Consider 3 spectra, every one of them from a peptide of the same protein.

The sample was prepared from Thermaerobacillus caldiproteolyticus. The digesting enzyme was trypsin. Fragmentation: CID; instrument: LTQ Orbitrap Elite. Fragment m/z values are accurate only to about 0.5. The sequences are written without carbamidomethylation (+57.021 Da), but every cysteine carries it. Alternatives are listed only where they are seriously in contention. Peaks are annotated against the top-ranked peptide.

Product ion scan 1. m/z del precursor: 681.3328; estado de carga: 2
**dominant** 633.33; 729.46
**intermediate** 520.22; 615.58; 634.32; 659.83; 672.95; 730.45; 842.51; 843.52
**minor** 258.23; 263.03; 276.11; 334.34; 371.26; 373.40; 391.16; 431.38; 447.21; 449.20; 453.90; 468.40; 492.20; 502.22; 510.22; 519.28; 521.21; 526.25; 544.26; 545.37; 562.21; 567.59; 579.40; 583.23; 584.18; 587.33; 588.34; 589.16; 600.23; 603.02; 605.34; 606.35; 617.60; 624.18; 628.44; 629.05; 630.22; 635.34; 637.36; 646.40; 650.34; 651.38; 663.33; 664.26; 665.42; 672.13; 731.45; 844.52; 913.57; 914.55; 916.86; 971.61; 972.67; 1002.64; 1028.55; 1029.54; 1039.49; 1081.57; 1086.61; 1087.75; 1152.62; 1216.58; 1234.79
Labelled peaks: 391.16 y3+ +DEK, 519.28 y4+ +Q, 729.46 y6+ +PI, 842.51 y7+ +L, 913.57 y8+ +A, 1028.55 y9+ +D, 588.34 y10++ +F, 449.20 b4+, 520.22 b5+ +A, 633.33 b6+ +L, 843.52 b8+ +PI, 971.61 b9+ +Q, 605.34 a6+, 521.21 b5+ M+1, 634.32 b6+ M+1, 844.52 b8+ M+1, 914.55 y8+ M+1, 972.67 b9+ M+1, 1029.54 y9+ M+1
Best match: ADFDALPIQDEK, 0.99

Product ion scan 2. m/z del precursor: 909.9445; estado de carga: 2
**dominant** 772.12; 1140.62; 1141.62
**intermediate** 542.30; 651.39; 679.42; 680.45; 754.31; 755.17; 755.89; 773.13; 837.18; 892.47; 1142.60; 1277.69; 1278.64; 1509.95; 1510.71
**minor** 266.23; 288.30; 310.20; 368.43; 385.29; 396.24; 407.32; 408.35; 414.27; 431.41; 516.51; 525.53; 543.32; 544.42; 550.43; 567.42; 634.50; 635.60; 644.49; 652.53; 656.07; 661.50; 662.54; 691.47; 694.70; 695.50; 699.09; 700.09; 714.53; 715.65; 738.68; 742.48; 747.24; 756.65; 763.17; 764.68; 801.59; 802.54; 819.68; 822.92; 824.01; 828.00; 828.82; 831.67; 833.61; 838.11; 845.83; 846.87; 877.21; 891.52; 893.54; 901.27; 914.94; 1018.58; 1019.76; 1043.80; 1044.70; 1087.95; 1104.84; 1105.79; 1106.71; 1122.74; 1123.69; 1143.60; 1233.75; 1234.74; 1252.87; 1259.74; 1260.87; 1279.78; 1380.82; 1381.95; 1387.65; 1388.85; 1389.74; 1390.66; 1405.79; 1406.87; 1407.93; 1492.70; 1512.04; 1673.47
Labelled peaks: 310.20 y2+ +YK, 567.42 y4+ +QE, 714.53 y5+ +F, 801.59 y6+ +S, 1140.62 y9+ +PEL, 1277.69 y10+ +H, 1405.79 y11+ +Q, 772.12 y12++ +H, 414.27 b3+ +YLH, 542.30 b4+ +Q, 679.42 b5+ +H, 1018.58 b8+ +PEL, 1380.82 b11+ +SFQ, 1509.95 b12+ +E, 837.18 b13++ +Y, 1259.74 y10-H2O+, 1387.65 y11-H2O+, 396.24 b3-H2O+, 661.50 b5-H2O+, 1234.74 b10-H2O+, 1492.70 b12-NH3+, 651.39 a5+, 901.27 precursor-H2O++, 543.32 b4+ M+1, 680.45 b5+ M+1, 715.65 y5+ M+1, 802.54 y6+ M+1, 1019.76 b8+ M+1, 1141.62 y9+ M+1, 1260.87 y10-H2O+ M+1, 1278.64 y10+ M+1, 1381.95 b11+ M+1, 1406.87 y11+ M+1
Best match: YLHQHPELSFQEYK, 0.99

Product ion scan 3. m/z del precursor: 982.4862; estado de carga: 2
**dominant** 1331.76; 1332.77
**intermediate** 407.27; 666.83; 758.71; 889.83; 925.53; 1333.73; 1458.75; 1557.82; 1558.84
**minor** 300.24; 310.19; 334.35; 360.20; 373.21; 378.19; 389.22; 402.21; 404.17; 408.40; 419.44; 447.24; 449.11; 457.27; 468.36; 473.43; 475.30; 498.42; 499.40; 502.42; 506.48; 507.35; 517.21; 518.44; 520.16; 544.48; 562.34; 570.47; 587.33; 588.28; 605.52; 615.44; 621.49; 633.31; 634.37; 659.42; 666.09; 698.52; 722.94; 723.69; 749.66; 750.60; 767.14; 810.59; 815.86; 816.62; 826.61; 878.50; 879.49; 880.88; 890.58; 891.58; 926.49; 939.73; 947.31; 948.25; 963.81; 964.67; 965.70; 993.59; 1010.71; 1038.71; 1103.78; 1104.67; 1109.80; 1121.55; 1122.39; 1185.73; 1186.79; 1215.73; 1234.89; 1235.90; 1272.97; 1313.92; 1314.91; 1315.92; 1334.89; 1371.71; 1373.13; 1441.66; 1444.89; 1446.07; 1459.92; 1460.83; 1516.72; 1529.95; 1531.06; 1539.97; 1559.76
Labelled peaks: 407.27 y3+ +PYK, 506.48 y4+ +V, 621.49 y5+ +D, 878.50 y7+ +EK, 993.59 y8+ +D, 1121.55 y9+ +Q, 1331.76 y11+ +PI, 666.83 y11++, 1444.89 y12+ +L, 722.94 y12++, 758.71 y13++ +A, 889.83 y15++ +FD, 449.11 b4+, 520.16 b5+ +A, 633.31 b6+ +L, 1458.75 b13+, 1557.82 b14+ +V, 1104.67 y9-NH3+, 615.44 b6-H2O+, 408.40 y3+ M+1, 507.35 y4+ M+1, 634.37 b6+ M+1, 879.49 y7+ M+1, 1122.39 y9+ M+1, 1332.77 y11+ M+1, 1446.07 y12+ M+1, 1459.92 b13+ M+1, 1558.84 b14+ M+1
Best match: ADFDALPIQDEKDVPYK, 0.99

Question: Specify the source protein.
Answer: Amidohydrolase (HNR31_001580, A0A7W0C050).

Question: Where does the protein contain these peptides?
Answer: YLHQHPELSFQEYK (22-35), ADFDALPIQDEK (77-88), ADFDALPIQDEKDVPYK (77-93).

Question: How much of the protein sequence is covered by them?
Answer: The coverage comes to 31 of 391 residues, or 8%.